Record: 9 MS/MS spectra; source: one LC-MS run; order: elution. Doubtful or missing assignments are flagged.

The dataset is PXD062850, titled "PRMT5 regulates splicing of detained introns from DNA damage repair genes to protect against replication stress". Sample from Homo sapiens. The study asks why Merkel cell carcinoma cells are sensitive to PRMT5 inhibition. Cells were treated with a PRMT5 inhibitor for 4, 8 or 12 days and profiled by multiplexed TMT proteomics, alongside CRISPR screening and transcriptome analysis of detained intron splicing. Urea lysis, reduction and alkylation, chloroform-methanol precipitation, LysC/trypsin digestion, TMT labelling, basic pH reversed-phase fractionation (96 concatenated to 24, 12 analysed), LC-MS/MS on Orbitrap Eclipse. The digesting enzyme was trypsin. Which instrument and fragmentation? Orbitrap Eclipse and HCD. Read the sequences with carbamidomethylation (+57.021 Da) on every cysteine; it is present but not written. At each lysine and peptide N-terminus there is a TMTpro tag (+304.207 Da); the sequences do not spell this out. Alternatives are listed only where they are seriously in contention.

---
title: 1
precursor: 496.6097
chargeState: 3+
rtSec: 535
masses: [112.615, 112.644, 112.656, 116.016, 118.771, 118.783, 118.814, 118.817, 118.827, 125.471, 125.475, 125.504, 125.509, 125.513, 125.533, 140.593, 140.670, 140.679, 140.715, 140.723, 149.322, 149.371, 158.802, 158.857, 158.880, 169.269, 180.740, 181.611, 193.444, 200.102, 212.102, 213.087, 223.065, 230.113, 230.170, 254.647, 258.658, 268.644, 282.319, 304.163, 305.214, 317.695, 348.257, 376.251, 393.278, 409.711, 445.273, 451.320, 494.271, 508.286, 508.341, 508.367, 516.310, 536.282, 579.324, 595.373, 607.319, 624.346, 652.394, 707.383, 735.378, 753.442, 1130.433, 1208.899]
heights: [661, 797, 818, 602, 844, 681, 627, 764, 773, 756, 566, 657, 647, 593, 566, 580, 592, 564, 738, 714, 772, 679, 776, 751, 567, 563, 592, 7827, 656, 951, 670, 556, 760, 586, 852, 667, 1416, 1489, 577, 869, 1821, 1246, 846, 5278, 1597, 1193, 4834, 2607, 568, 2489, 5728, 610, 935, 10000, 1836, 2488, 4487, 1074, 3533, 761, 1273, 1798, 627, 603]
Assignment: ACAQTGSGK, probability 99%
Explained intensity: 51%
Identified fragments: 451.32 = y1, 508.34 = y2, 595.37 = y3, 652.39 = y4, 753.44 = y5, 376.25 = b1, 536.28 = b2, 607.32 = b3, 735.38 = b4, 317.70 = y4-H2O^2, 348.26 = a1, 508.29 = a2, 579.32 = a3, 707.38 = a4, 200.10 = int AQ, 212.10 = int QT-H2O, 230.11 = int QT, 305.21 = tag ion

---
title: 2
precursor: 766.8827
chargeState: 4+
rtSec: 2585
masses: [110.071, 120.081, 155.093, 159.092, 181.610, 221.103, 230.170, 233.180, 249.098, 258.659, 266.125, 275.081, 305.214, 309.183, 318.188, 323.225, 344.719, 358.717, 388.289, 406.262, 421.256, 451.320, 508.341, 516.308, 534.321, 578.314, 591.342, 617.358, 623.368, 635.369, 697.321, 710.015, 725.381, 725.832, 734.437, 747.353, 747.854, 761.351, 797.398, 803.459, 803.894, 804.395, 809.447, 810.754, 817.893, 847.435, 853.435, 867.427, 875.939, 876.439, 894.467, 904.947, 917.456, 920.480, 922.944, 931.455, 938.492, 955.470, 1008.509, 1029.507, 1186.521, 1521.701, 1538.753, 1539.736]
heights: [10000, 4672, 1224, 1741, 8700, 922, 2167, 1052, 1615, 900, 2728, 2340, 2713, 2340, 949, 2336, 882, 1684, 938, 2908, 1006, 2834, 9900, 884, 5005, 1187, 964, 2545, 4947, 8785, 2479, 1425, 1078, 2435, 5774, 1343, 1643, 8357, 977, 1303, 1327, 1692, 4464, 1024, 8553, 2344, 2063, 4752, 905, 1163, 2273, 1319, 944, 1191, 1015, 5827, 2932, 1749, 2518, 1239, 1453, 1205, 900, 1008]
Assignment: TQTVCNFTDGALVQHQEWDGK plus a sodium ion in place of a proton (+21.982 Da), site not determined, probability 90%
Identified fragments: 451.32 = y1, 508.34 = y2, 623.37 = y3, 809.45 = y4, 938.49 = y5, 904.95 = y13^2, 955.47 = y14^2, 406.26 = b1, 534.32 = b2, 635.37 = b3, 734.44 = b4, 894.47 = b5, 1008.51 = b6, 1521.70 = b11, 920.48 = y5-H2O, 516.31 = b2-H2O, 617.36 = b3-H2O, 266.13 = int QH, 275.08 = int CN, 110.07 = H immonium, 120.08 = F immonium, 159.09 = W immonium, 305.21 = tag ion

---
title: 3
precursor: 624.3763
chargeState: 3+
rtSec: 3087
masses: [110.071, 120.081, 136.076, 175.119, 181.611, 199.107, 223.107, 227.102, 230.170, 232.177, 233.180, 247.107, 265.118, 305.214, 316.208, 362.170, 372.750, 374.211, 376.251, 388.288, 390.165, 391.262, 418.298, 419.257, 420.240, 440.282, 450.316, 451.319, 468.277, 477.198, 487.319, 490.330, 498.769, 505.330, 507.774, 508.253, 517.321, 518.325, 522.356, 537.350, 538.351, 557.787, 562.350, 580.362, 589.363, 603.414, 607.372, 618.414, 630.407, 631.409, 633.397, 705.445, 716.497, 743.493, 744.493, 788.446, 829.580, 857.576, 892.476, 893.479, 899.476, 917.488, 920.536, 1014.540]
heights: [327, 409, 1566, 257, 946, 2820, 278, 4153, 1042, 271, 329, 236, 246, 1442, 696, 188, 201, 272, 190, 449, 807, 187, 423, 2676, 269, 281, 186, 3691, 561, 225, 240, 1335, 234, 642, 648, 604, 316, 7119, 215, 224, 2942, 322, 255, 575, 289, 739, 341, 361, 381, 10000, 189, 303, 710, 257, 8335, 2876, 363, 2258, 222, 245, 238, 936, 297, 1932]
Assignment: NVLLLPEYSSK, probability 99%
Explained intensity: 81%
Identified fragments: 451.32 = y1, 538.35 = y2, 788.45 = y4, 917.49 = y5, 1014.54 = y6, 507.77 = y6^2, 419.26 = b1, 518.33 = b2, 631.41 = b3, 744.49 = b4, 857.58 = b5, 607.37 = y3-H2O, 899.48 = y5-H2O, 498.77 = y6-H2O^2, 391.26 = a1, 490.33 = a2, 603.41 = a3, 716.50 = a4, 829.58 = a5, 199.11 = int PE-CO, 227.10 = int PE, 390.17 = int PEY, 477.20 = int PEYS, 136.08 = Y immonium, 305.21 = tag ion

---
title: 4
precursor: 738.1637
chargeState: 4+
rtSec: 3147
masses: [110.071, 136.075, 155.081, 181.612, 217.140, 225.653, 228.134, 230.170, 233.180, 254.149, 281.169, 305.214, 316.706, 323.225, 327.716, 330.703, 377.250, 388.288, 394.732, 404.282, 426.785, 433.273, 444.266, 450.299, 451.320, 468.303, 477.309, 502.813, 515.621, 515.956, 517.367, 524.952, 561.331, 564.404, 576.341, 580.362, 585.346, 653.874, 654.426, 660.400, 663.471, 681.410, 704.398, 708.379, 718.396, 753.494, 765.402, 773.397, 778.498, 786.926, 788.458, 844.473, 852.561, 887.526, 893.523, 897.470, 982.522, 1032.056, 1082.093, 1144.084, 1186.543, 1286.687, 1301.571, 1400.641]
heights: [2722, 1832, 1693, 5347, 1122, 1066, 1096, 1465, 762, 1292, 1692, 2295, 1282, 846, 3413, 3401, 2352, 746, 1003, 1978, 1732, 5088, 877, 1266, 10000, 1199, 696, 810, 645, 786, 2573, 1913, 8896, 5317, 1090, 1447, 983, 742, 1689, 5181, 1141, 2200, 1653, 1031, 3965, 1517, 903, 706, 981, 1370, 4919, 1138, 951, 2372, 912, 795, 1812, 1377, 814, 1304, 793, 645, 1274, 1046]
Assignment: QQVQVVGLQEHLVNSADDVIK with a sodium ion in place of a proton (+21.982 Da); the site is not settled, probability 90%
Identified fragments: 451.32 = y1, 564.40 = y2, 663.47 = y3, 778.50 = y4, 1286.69 = y9, 897.47 = y13^2, 982.52 = y15^2, 1032.06 = y16^2, 433.27 = b1, 561.33 = b2, 660.40 = b3, 788.46 = b4, 887.53 = b5, 1144.08 = b18^2, 228.13 = int QV, 110.07 = H immonium, 305.21 = tag ion

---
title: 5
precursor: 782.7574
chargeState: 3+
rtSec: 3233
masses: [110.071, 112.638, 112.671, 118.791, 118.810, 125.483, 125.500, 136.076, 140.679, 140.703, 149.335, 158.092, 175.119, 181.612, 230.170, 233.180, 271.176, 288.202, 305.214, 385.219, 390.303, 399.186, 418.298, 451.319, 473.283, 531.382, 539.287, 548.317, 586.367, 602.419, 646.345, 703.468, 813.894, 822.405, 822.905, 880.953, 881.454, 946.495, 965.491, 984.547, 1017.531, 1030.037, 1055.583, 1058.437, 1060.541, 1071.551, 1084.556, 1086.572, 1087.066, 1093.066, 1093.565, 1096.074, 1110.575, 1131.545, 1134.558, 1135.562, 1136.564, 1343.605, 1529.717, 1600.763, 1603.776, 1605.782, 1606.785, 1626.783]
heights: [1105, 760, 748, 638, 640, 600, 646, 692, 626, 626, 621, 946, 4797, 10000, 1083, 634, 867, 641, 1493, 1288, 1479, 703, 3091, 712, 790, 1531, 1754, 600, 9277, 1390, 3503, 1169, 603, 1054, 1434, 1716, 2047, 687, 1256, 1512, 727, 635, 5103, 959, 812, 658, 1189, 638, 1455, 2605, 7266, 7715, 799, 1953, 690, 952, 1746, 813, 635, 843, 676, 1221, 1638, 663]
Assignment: ILATPPQEDAPSVDIANIR + a sodium ion in place of a proton (+21.982 Da) (site open), probability 90%
Identified fragments: 175.12 = y1, 288.20 = y2, 473.28 = y4, 586.37 = y5, 984.55 = y9, 1055.58 = y10, 822.41 = y15^2, 418.30 = b1, 531.38 = b2, 602.42 = b3, 703.47 = b4, 158.09 = y1-NH3, 271.18 = y2-NH3, 385.22 = y3-NH3, 1529.72 = y14-NH3, 1626.78 = y15-NH3, 813.89 = y15-NH3^2, 390.30 = a1, 399.19 = int PSVD, 305.21 = tag ion, 822.91 = y15^2 13C

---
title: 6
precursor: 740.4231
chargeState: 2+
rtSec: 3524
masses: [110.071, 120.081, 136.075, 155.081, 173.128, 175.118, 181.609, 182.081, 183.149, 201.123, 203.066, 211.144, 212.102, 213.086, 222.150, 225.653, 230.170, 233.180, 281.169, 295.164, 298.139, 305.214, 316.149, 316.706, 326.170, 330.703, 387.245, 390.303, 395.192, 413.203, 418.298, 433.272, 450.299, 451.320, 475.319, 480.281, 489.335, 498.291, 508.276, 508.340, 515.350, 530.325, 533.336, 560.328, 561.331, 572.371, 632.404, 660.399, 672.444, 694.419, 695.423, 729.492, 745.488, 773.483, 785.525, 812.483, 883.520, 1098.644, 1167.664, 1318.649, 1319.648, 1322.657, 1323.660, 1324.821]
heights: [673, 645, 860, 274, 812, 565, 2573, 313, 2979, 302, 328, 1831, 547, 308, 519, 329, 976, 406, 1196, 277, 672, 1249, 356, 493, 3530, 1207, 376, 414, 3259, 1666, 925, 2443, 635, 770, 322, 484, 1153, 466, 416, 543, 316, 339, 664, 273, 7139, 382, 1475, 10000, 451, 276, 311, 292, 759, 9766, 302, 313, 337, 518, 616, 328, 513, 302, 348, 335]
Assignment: QQVLPLDSIY, probability 99%
Explained intensity: 65%
Identified fragments: 182.08 = y1, 295.16 = y2, 433.27 = b1, 561.33 = b2, 660.40 = b3, 773.48 = b4, 1098.64 = b7, 1167.66 = b8-H2O, 533.34 = a2, 632.40 = a3, 745.49 = a4, 173.13 = int SI-CO, 183.15 = int LP-CO, 201.12 = int SI, 203.07 = int DS, 211.14 = int LP, 298.14 = int LDS-H2O, 316.15 = int LDS, 326.17 = int PLD, 413.20 = int PLDS, 136.08 = Y immonium, 305.21 = tag ion

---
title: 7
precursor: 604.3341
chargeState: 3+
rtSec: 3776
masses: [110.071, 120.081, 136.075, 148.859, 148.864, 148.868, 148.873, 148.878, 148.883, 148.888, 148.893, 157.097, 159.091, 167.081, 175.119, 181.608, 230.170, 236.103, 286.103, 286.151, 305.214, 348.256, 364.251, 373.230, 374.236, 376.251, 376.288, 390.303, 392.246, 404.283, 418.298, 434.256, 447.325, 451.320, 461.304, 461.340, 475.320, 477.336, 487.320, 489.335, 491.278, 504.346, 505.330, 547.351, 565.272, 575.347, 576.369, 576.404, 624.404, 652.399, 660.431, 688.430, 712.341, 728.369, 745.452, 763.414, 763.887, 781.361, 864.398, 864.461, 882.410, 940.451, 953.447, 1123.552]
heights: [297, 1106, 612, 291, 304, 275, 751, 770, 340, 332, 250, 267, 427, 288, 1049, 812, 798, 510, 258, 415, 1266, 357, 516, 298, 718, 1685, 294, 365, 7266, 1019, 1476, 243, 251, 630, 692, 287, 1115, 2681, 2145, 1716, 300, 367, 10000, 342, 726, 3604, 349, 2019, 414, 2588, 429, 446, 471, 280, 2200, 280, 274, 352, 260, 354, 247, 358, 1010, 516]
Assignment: VGNLGLATS[Dehydrated]FFNER, probability 55%; alternatively VGNLGLAT[Dehydrated]SFFNER, probability 30%
The site of the modification is ambiguous.
Identified fragments, assuming the first: 175.12 = y1, 565.27 = y4, 712.34 = y5, 781.36 = y6, 882.41 = y7, 953.45 = y8, 1123.55 = y10, 404.28 = b1, 461.30 = b2, 575.35 = b3, 688.43 = b4, 745.45 = b5, 286.15 = y2-H2O, 864.40 = y7-H2O, 376.29 = a1, 547.35 = a3, 120.08 = F immonium, 305.21 = tag ion

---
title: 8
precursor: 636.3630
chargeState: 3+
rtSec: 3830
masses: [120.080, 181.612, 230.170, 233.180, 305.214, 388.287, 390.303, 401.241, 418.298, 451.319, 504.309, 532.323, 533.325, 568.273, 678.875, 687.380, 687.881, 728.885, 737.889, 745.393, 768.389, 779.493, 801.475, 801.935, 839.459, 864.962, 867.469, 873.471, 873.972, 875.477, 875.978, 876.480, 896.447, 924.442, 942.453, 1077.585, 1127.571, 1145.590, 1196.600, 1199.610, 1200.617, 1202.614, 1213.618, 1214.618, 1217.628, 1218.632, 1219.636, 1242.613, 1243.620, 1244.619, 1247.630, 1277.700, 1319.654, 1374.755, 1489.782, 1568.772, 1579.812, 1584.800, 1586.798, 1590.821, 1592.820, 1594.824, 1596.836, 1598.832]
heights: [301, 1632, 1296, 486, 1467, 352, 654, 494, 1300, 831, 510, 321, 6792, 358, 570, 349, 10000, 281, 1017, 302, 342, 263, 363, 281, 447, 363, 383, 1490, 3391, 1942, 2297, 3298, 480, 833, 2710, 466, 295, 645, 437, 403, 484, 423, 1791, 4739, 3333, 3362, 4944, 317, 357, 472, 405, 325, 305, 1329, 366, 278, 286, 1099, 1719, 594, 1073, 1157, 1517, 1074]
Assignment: LDPSIFESLQK + a sodium ion in place of a proton (+21.982 Da) (site open), probability 90%
Identified fragments: 451.32 = y1, 779.49 = y4, 1077.59 = y6, 1277.70 = y8, 1374.76 = y9, 687.88 = y9^2, 1489.78 = y10, 745.39 = y10^2, 418.30 = b1, 533.33 = b2, 678.88 = y9-H2O^2, 390.30 = a1, 120.08 = F immonium, 305.21 = tag ion

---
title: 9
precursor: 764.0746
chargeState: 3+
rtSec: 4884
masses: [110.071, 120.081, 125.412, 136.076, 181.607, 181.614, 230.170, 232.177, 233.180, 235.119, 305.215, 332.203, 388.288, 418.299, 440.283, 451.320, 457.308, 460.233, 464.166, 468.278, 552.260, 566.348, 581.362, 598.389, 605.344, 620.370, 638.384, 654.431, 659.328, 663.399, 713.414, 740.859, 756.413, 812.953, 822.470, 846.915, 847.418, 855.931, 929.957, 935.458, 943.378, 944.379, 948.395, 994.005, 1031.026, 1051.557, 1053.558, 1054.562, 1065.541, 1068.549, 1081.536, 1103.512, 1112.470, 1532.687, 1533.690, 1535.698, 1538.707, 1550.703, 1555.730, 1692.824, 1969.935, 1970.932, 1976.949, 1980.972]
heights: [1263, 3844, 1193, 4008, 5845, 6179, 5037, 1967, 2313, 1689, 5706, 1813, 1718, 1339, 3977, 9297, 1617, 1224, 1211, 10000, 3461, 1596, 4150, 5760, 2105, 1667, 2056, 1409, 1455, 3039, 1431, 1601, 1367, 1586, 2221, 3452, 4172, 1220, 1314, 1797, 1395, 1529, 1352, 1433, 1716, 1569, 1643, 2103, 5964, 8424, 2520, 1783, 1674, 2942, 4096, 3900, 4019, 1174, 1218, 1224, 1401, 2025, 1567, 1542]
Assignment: YLGPACDLTLFDFK, carrying a sodium ion in place of a proton (+21.982 Da) at an undetermined site, probability 90%
Identified fragments: 451.32 = y1, 598.39 = y2, 713.41 = y3, 468.28 = b1, 581.36 = b2, 638.38 = b3, 1103.51 = b7, 1692.82 = b12, 846.92 = y12-NH3^2, 620.37 = b3-H2O, 440.28 = a1, 120.08 = F immonium, 136.08 = Y immonium, 305.22 = tag ion, 847.42 = y12-NH3^2 13C